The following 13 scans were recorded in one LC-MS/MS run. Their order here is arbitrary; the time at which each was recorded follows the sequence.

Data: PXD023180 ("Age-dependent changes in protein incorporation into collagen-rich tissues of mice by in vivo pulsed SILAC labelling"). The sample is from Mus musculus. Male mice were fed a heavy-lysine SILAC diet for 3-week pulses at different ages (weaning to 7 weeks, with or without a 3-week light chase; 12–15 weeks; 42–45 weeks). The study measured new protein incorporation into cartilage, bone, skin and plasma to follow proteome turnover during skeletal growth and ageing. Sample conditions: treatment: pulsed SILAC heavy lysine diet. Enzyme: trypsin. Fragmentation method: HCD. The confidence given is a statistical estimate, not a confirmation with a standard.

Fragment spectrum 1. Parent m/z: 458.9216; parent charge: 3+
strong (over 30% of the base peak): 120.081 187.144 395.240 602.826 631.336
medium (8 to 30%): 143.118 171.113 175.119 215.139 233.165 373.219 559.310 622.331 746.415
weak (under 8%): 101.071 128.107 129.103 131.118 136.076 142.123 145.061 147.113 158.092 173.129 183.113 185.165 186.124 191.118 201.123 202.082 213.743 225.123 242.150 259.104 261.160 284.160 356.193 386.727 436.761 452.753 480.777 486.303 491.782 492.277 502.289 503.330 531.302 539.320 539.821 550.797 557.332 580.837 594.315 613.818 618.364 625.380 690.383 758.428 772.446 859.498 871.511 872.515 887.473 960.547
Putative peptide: LGSNVDFRIPTR, near certain
Assignments:
m/z 120.081: imm(F)
m/z 143.118: a2
m/z 145.061: int. GS
m/z 158.092: y1-NH3
m/z 171.113: b2
m/z 175.119: y1
m/z 202.082: int. SN
m/z 259.104: int. GSN
m/z 356.193: y3-NH3
m/z 373.219: y3
m/z 386.727: y6-NH3²⁺
m/z 395.240: y6²⁺
m/z 452.753: y7²⁺
m/z 486.303: y4
m/z 502.289: y8²⁺
m/z 550.797: y9-NH3²⁺
m/z 559.310: y9²⁺
m/z 594.315: y10-NH3²⁺
m/z 602.826: y10²⁺
m/z 622.331: y11-H2O²⁺
m/z 625.380: y5-NH3
m/z 631.336: y11²⁺
m/z 772.446: y6-NH3
m/z 887.473: y7-NH3
RT: 39.4 min

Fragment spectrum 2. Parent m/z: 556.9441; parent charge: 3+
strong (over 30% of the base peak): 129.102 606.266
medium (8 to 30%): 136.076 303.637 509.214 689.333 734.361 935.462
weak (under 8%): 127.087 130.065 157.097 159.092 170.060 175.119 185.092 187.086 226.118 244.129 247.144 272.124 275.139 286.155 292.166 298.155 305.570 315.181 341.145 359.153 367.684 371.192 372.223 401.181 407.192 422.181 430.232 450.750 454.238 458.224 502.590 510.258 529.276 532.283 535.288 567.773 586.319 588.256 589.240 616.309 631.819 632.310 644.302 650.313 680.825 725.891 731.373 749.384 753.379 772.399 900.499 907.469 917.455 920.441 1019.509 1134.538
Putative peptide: YKDKDVWKPSSC[+57.0215]R, near certain
Assignments:
m/z 136.076: imm(Y)
m/z 157.097: int. PS-CO
m/z 159.092: imm(W)
m/z 175.119: y1
m/z 185.092: int. PS
m/z 244.129: int. KD
m/z 272.124: int. PSS
m/z 275.139: b2-NH3
m/z 286.155: int. VW
m/z 292.166: b2
m/z 303.637: y5²⁺
m/z 315.181: int. WK
m/z 359.153: int. DKD
m/z 367.684: y6²⁺
m/z 372.223: int. KDK
m/z 401.181: int. DVW
m/z 407.192: b3
m/z 422.181: y3
m/z 458.224: int. DKDV
m/z 502.590: y12³⁺
m/z 509.214: y4
m/z 510.258: y8²⁺
m/z 529.276: int. KDVW
m/z 532.283: b8²⁺
m/z 535.288: b4
m/z 567.773: y9²⁺
m/z 588.256: y5-H2O
m/z 589.240: y5-NH3
m/z 606.266: y5
m/z 631.819: y10²⁺
m/z 632.310: b5-H2O
m/z 650.313: b5
m/z 680.825: y11-NH3²⁺
m/z 689.333: y11²⁺
m/z 731.373: b6-H2O
m/z 734.361: y6
m/z 749.384: b6
m/z 753.379: y12²⁺
m/z 907.469: a7
m/z 917.455: b7-H2O
m/z 920.441: y7
m/z 935.462: b7
m/z 1019.509: y8
m/z 1134.538: y9
RT: 23.3 min

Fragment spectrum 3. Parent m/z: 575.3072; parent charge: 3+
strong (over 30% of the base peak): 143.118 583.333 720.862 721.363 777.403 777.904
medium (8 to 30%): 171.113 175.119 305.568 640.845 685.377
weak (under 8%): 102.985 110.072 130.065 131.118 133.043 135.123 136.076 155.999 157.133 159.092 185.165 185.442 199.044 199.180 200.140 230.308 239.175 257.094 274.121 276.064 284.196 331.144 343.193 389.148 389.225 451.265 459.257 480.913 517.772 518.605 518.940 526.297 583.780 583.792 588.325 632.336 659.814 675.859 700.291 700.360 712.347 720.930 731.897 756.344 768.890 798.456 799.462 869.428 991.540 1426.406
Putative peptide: GLLC[+57.0215]DPNRLPHYLR, near certain
Assignments:
m/z 110.072: imm(H)
m/z 133.043: imm(C(cam))
m/z 136.076: imm(Y)
m/z 143.118: a2
m/z 171.113: b2
m/z 175.119: y1
m/z 274.121: int. LC[+57.0215]
m/z 276.064: int. C[+57.0215]D
m/z 284.196: b3
m/z 343.193: y5²⁺
m/z 389.148: int. LC[+57.0215]D
m/z 451.265: y3
m/z 480.913: y11³⁺
m/z 518.605: y12³⁺
m/z 526.297: y8-NH3²⁺
m/z 583.333: y9²⁺
m/z 588.325: y4
m/z 632.336: y10-NH3²⁺
m/z 640.845: y10²⁺
m/z 685.377: y5
m/z 712.347: y11-NH3²⁺
m/z 720.862: y11²⁺
m/z 721.363: y11²⁺ 13C
m/z 768.890: y12-NH3²⁺
m/z 777.403: y12²⁺
m/z 777.904: y12²⁺ 13C
m/z 798.456: y6
RT: 40.4 min

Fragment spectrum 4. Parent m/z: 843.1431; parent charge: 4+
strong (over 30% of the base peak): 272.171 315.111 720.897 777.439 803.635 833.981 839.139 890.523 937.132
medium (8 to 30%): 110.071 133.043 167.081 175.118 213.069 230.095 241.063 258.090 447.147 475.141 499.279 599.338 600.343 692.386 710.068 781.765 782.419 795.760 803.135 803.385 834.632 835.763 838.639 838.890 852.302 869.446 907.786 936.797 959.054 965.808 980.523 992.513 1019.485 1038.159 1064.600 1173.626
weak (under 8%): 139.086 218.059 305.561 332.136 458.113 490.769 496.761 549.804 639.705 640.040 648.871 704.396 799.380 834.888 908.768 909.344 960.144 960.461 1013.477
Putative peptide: C[+57.0215]PGC[+57.0215]SSDTC[+57.0215]GC[+57.0215]PNHILLGSVVTPSGRPLSGAR, near certain
Assignments:
m/z 110.071: imm(H)
m/z 133.043: a1
m/z 175.118: y1
m/z 218.059: int. GC[+57.0215]
m/z 230.095: a2
m/z 258.090: b2
m/z 315.111: b3
m/z 447.147: a4
m/z 475.141: b4
m/z 490.769: y10-NH3²⁺
m/z 499.279: y10²⁺
m/z 549.804: y11²⁺
m/z 599.338: y12²⁺
m/z 600.343: y6
m/z 639.705: y19³⁺
m/z 640.040: y19³⁺ 13C
m/z 648.871: y13²⁺
m/z 692.386: y14²⁺
m/z 710.068: y21³⁺
m/z 720.897: y15²⁺
m/z 777.439: y16²⁺
m/z 782.419: y23³⁺
m/z 795.760: b14²⁺
m/z 803.135: y31⁴⁺
m/z 803.385: y31⁴⁺ 13C
m/z 803.635: y31⁴⁺ 13C2
m/z 833.981: y17²⁺
m/z 835.763: y24³⁺
m/z 838.639: precursor-H2O⁴⁺
m/z 838.890: precursor-NH3⁴⁺
m/z 839.139: precursor-NH3⁴⁺ 13C
m/z 852.302: b15²⁺
m/z 869.446: y25³⁺
m/z 890.523: y18²⁺
m/z 907.786: y26³⁺
m/z 936.797: y27³⁺
m/z 937.132: y27³⁺ 13C
m/z 959.054: y19²⁺
m/z 965.808: y28³⁺
m/z 980.523: y10-NH3
m/z 1038.159: y30³⁺
m/z 1064.600: y21²⁺
RT: 41.9 min

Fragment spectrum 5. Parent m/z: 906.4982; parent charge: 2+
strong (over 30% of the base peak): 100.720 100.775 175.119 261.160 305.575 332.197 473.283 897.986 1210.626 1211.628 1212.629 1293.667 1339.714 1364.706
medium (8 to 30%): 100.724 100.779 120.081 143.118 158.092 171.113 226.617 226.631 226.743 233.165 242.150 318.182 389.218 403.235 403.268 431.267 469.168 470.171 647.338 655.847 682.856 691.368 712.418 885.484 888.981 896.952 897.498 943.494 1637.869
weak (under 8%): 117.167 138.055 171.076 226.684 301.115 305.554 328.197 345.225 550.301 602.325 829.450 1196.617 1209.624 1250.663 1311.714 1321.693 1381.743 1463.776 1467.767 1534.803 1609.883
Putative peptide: LFAVAPNRNLNEQGLR, near certain
Assignments:
m/z 120.081: imm(F)
m/z 143.118: int. AV-CO
m/z 158.092: y1-NH3
m/z 171.113: int. AV
m/z 175.119: y1
m/z 233.165: a2
m/z 242.150: int. AVA
m/z 261.160: b2
m/z 318.182: int. FAV
m/z 328.197: y3-NH3
m/z 332.197: b3
m/z 345.225: y3
m/z 389.218: int. FAVA
m/z 403.268: a4
m/z 431.267: b4
m/z 473.283: y4
m/z 550.301: y9²⁺
m/z 602.325: y5
m/z 647.338: y11-NH3²⁺
m/z 655.847: y11²⁺
m/z 682.856: y12-NH3²⁺
m/z 691.368: y12²⁺
m/z 829.450: y7
m/z 897.498: precursor-H2O²⁺
m/z 897.986: precursor-NH3²⁺
m/z 943.494: y8
m/z 1196.617: y10-NH3
m/z 1293.667: y11-NH3
m/z 1311.714: a12
m/z 1321.693: b12-H2O
m/z 1339.714: b12
m/z 1364.706: y12-NH3
m/z 1463.776: y13-NH3
m/z 1467.767: b13
m/z 1534.803: y14-NH3
m/z 1609.883: a15
m/z 1637.869: b15
RT: 38.5 min

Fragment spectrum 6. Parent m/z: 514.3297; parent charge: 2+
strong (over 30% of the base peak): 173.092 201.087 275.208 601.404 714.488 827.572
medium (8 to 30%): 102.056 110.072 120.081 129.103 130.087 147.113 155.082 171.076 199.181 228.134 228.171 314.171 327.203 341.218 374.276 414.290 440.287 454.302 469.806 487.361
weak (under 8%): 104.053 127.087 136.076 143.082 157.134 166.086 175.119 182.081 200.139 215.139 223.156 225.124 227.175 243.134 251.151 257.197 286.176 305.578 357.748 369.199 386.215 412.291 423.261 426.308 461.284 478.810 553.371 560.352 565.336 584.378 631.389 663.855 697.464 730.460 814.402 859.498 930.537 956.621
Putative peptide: AEILNLVKK, near certain
Assignments:
m/z 102.056: imm(E)
m/z 129.103: y1-H2O
m/z 130.087: y1-NH3
m/z 147.113: y1
m/z 173.092: a2
m/z 199.181: int. IL-CO
m/z 200.139: int. LN-CO
m/z 201.087: b2
m/z 215.139: int. EI-CO
m/z 225.124: int. EI-H2O
m/z 227.175: int. IL
m/z 228.134: int. LN
m/z 228.171: int. VK
m/z 243.134: int. EI
m/z 257.197: y2-H2O
m/z 275.208: y2
m/z 286.176: a3
m/z 314.171: b3
m/z 327.203: int. NLV
m/z 341.218: int. ILN
m/z 357.748: y6²⁺
m/z 374.276: y3
m/z 414.290: y7²⁺
m/z 440.287: int. LNLV
m/z 454.302: int. ILNL
m/z 469.806: y8-H2O²⁺
m/z 478.810: y8²⁺
m/z 487.361: y4
m/z 584.378: y5-NH3
m/z 601.404: y5
m/z 697.464: y6-NH3
m/z 714.488: y6
m/z 827.572: y7
m/z 956.621: y8
RT: 34.6 min

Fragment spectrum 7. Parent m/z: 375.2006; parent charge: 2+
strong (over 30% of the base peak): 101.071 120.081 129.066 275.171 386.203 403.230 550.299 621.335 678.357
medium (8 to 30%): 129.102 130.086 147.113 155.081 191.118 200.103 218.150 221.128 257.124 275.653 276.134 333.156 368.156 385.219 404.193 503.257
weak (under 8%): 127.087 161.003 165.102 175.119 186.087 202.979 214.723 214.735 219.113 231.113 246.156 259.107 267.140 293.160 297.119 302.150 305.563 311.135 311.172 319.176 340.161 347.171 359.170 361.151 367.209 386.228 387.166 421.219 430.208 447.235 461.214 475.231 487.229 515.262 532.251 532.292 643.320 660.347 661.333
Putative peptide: AGAFQGAK, near certain
Assignments:
m/z 101.071: a2
m/z 120.081: imm(F)
m/z 129.066: b2
m/z 129.102: y1-H2O
m/z 130.086: y1-NH3
m/z 147.113: y1
m/z 186.087: int. QG
m/z 191.118: int. AF-CO
m/z 200.103: b3
m/z 218.150: y2
m/z 219.113: int. AF
m/z 257.124: int. QGA
m/z 267.140: y5-NH3²⁺
m/z 275.171: y3
m/z 275.653: y5²⁺
m/z 276.134: int. FQ
m/z 311.172: y6²⁺
m/z 319.176: a4
m/z 333.156: int. FQG
m/z 347.171: b4
m/z 385.219: y4-H2O
m/z 386.203: y4-NH3
m/z 403.230: y4
m/z 404.193: int. GAFQ
m/z 447.235: a5
m/z 475.231: b5
m/z 532.251: b6
m/z 550.299: y5
m/z 621.335: y6
m/z 661.333: y7-NH3
m/z 678.357: y7
RT: 22.0 min

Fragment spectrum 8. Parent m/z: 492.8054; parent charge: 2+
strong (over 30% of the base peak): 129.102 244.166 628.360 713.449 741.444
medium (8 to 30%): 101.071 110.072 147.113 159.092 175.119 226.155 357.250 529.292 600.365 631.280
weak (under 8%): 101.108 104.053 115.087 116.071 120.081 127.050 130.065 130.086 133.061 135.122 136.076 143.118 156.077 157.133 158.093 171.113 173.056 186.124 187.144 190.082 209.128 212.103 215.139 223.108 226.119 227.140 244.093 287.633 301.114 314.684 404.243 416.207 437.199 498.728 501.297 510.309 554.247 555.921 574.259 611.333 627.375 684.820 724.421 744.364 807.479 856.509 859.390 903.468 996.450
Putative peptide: RMQLVLPK, near certain
Assignments:
m/z 101.071: imm(Q)
m/z 101.108: imm(K)
m/z 104.053: imm(M)
m/z 129.102: y1-H2O
m/z 130.086: y1-NH3
m/z 147.113: y1
m/z 226.155: y2-H2O
m/z 227.140: y2-NH3
m/z 244.166: y2
m/z 314.684: b5²⁺
m/z 357.250: y3
m/z 416.207: b3
m/z 501.297: a4
m/z 529.292: b4
m/z 600.365: a5
m/z 611.333: b5-NH3
m/z 628.360: b5
m/z 713.449: a6
m/z 724.421: b6-NH3
m/z 741.444: b6
Probably co-isolated: IGDQWDKQHDLGHMMR [z=4] - b2 171.113, y1 175.119, y3 437.199, y4 574.259, y5 631.280, y6 744.364, y7 859.390, y8 996.450
RT: 33.8 min

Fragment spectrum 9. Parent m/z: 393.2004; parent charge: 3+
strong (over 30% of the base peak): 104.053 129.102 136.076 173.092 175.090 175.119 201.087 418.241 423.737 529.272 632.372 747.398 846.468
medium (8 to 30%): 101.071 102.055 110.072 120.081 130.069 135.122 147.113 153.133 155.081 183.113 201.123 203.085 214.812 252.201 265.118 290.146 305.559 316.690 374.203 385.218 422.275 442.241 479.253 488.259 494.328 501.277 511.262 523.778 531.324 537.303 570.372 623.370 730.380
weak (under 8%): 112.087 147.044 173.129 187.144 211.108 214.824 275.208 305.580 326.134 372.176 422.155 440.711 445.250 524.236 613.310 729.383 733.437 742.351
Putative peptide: MAEVDTLKDR, near certain
Assignments:
m/z 102.055: imm(E)
m/z 104.053: imm(M)
m/z 112.087: imm(R-NH3)
m/z 173.092: int. AE-CO
m/z 175.090: a2
m/z 175.119: y1
m/z 201.087: int. AE
m/z 203.085: b2
m/z 290.146: y2
m/z 316.690: y5²⁺
m/z 374.203: y6²⁺
m/z 418.241: y3
m/z 423.737: y7²⁺
m/z 479.253: y8-H2O²⁺
m/z 488.259: y8²⁺
m/z 523.778: y9²⁺
m/z 531.324: y4
m/z 632.372: y5
m/z 729.383: y6-H2O
m/z 747.398: y6
m/z 846.468: y7
RT: 27.6 min

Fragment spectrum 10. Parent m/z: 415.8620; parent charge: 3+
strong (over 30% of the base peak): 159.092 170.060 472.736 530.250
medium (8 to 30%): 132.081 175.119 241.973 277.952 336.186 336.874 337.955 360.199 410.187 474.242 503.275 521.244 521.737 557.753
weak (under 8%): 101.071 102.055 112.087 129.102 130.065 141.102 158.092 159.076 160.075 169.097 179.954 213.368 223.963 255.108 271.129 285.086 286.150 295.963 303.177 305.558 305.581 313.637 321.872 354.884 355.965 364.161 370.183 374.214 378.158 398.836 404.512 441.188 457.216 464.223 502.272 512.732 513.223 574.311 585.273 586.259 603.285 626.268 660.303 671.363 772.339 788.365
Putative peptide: WDRQGENGQR, near certain
Assignments:
m/z 101.071: imm(Q)
m/z 102.055: imm(E)
m/z 112.087: imm(R-NH3)
m/z 158.092: y1-NH3
m/z 159.092: imm(W)
m/z 175.119: y1
m/z 286.150: y2-NH3
m/z 303.177: y2
m/z 313.637: b5-NH3²⁺
m/z 360.199: y3
m/z 378.158: b6-NH3²⁺
m/z 410.187: precursor-NH3³⁺
m/z 441.188: b3-NH3
m/z 457.216: y4-NH3
m/z 464.223: y8-NH3²⁺
m/z 472.736: y8²⁺
m/z 474.242: y4
m/z 521.244: y9-H2O²⁺
m/z 521.737: y9-NH3²⁺
m/z 530.250: y9²⁺
m/z 585.273: y5-H2O
m/z 586.259: y5-NH3
m/z 603.285: y5
m/z 626.268: b5-NH3
m/z 660.303: y6
m/z 772.339: b6
m/z 788.365: y7
RT: 20.2 min

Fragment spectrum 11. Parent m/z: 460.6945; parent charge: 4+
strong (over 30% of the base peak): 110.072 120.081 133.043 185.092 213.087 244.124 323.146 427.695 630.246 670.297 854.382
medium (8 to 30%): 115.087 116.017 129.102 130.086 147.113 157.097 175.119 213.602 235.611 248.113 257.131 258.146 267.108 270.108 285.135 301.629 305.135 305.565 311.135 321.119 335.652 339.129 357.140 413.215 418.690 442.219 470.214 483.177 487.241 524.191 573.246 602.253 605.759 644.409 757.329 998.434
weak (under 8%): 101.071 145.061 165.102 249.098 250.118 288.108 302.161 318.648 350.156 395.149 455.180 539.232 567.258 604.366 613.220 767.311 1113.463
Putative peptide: GQHFC[+57.0215]PDGSPSPC[+57.0215]HEK, near certain
Assignments:
m/z 101.071: imm(Q)
m/z 110.072: imm(H)
m/z 120.081: imm(F)
m/z 129.102: y1-H2O
m/z 130.086: y1-NH3
m/z 133.043: imm(C(cam))
m/z 145.061: int. GS
m/z 147.113: y1
m/z 157.097: int. SP-CO
m/z 185.092: int. SP
m/z 213.087: int. PD
m/z 235.611: b4²⁺
m/z 249.098: int. HE-H2O
m/z 258.146: y2-H2O
m/z 267.108: int. HE
m/z 270.108: int. PDG
m/z 285.135: int. HF
m/z 305.135: b3-H2O
m/z 323.146: b3
m/z 335.652: y5²⁺
m/z 357.140: int. PDGS
m/z 395.149: int. PC[+57.0215]H
m/z 413.215: y3
m/z 418.690: y7-H2O²⁺
m/z 427.695: y7²⁺
m/z 442.219: a4
m/z 470.214: b4
m/z 524.191: int. PC[+57.0215]HE
m/z 573.246: y4
m/z 602.253: a5
m/z 605.759: y11²⁺
m/z 613.220: b5-NH3
m/z 630.246: b5
m/z 670.297: y5
m/z 757.329: y6
m/z 854.382: y7
m/z 998.434: y9
m/z 1113.463: y10
RT: 22.9 min

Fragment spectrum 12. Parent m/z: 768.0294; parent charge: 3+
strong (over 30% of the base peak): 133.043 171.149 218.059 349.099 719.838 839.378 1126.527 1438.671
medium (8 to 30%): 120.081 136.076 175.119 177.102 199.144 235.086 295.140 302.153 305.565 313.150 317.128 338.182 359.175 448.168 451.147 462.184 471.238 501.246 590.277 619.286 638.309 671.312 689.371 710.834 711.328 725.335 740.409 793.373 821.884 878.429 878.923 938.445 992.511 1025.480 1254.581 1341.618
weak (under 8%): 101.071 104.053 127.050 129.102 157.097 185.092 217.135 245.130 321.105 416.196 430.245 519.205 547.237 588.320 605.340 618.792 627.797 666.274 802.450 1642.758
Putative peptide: VVC[+57.0215]GMLGFPSQTSVNSHYYR, near certain
Assignments:
m/z 101.071: imm(Q)
m/z 104.053: imm(M)
m/z 120.081: imm(F)
m/z 133.043: imm(C(cam))
m/z 136.076: imm(Y)
m/z 157.097: int. PS-CO
m/z 171.149: a2
m/z 175.119: y1
m/z 185.092: int. PS
m/z 199.144: b2
m/z 217.135: int. ML-CO
m/z 218.059: int. C[+57.0215]G
m/z 245.130: int. ML
m/z 295.140: int. PSQ-H2O
m/z 302.153: int. GML
m/z 313.150: int. PSQ
m/z 317.128: int. VC[+57.0215]G
m/z 338.182: y2
m/z 349.099: int. C[+57.0215]GM
m/z 359.175: b3
m/z 416.196: b4
m/z 448.168: int. VC[+57.0215]GM
m/z 462.184: int. C[+57.0215]GML
m/z 501.246: y3
m/z 547.237: b5
m/z 618.792: y10-H2O²⁺
m/z 619.286: y10-NH3²⁺
m/z 627.797: y10²⁺
m/z 638.309: y4
m/z 671.312: y11²⁺
m/z 710.834: y12-H2O²⁺
m/z 711.328: y12-NH3²⁺
m/z 719.838: y12²⁺
m/z 725.335: y5
m/z 793.373: y13²⁺
m/z 821.884: y14²⁺
m/z 839.378: y6
m/z 878.429: y15²⁺
m/z 878.923: y15²⁺ 13C
m/z 938.445: y7
m/z 1025.480: y8
m/z 1126.527: y9
m/z 1254.581: y10
m/z 1341.618: y11
m/z 1438.671: y12
m/z 1642.758: y14
RT: 45.0 min

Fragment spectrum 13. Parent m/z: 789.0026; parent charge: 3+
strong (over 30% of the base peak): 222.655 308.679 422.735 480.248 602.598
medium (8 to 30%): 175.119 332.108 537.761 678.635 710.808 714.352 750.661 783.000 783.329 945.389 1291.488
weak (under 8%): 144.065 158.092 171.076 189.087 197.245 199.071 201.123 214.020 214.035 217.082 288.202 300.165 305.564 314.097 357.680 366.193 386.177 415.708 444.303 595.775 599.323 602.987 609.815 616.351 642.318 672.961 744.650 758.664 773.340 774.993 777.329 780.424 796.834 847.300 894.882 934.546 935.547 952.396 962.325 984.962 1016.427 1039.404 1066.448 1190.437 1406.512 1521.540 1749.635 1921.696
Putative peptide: DTDLDGRGDAC[+57.0215]DDDIDGDRIR, near certain
Assignments:
m/z 158.092: y1-NH3
m/z 175.119: y1
m/z 189.087: a2
m/z 199.071: b2-H2O
m/z 217.082: b2
m/z 222.655: y3²⁺
m/z 288.202: y2
m/z 300.165: y5-NH3²⁺
m/z 308.679: y5²⁺
m/z 314.097: b3-H2O
m/z 332.108: b3
m/z 357.680: y6-NH3²⁺
m/z 366.193: y6²⁺
m/z 386.177: int. DGRG
m/z 422.735: y7²⁺
m/z 444.303: y3
m/z 480.248: y8²⁺
m/z 537.761: y9²⁺
m/z 599.323: y5-NH3
m/z 616.351: y5
m/z 678.635: y18³⁺
m/z 710.808: y12²⁺
m/z 714.352: y6-NH3
m/z 750.661: y20³⁺
m/z 773.340: b7
m/z 783.000: precursor-H2O³⁺
m/z 783.329: precursor-NH3³⁺
m/z 796.834: y14²⁺
m/z 894.882: y16-NH3²⁺
m/z 945.389: b9
m/z 952.396: y17-NH3²⁺
m/z 1016.427: b10
m/z 1039.404: b19²⁺
m/z 1066.448: y19-NH3²⁺
m/z 1291.488: b12
m/z 1406.512: b13
m/z 1521.540: b14
m/z 1749.635: b16
m/z 1921.696: b18
RT: 33.6 min